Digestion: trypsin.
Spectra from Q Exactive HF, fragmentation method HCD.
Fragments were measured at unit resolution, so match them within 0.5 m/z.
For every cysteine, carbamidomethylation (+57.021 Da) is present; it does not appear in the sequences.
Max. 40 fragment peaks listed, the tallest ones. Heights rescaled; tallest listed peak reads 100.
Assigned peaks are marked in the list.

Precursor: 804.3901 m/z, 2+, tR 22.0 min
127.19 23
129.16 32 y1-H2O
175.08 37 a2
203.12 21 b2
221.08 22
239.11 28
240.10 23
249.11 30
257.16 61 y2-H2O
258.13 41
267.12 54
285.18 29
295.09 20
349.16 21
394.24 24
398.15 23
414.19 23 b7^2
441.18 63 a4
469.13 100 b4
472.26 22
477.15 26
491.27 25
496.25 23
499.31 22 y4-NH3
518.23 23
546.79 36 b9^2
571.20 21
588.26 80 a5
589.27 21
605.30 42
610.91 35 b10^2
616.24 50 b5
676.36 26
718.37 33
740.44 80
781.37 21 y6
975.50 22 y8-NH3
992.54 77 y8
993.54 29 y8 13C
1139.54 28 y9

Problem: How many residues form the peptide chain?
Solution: 13 residues.

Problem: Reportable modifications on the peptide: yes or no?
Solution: Modifications to report: none.

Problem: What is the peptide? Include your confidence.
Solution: AMEHFPNHQQLQK - 0.99

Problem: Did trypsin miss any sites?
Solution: Zero.

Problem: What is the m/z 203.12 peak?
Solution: It is b2 at m/z 203.12: the first 2 residues (AM), charge 1+.

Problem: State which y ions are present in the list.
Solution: y6, y8 and y9.

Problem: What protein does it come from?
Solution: Protein zyg-11 homolog B (ZYG11B, Q9C0D3), residues 414 to 426.